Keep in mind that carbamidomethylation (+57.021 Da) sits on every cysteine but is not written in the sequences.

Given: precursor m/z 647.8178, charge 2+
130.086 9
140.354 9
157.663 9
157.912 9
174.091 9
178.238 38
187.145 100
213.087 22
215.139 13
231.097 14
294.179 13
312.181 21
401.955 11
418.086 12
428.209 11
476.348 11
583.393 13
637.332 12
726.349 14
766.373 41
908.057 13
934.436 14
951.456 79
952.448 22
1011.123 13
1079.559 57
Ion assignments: 294.179 is y2 +FK, 637.332 is y5 +SQQ, 766.373 is y6 +E, 951.456 is y8 +GQ, 231.097 is b2 +ET, 130.086 is y1-NH3, 934.436 is y8-NH3, 213.087 is b2-H2O
Best match: ETLGQESQQFK (firm, 99%)
Modified residues: none; Monoisotopic mass: 1293.6201 Da; Error: +0.7 ppm; Bond coverage: 5 of 10; Neutral mass: 1293.621 Da

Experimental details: The study's record names Spodoptera frugiperda and Trichoplusia ni. Cell pellets lysed by sonication in RapiGest, reduced/alkylated, TCA precipitated, LysC/trypsin digested, HLB desalted, offline high-pH RP fractionation into 10 pooled fractions; nanoLC-MS/MS DDA HCD on Orbitrap Fusion Lumos. Recorded for this sample: strain: High Five; material: cells; extract: tryptic peptides, high pH reversed-phase prefractionated; method: MaxQuant Andromeda peak list, HCD FTMS. The peptides come from proteins digested with trypsin. The software merged each recognised isotope cluster into one peak at charge 1.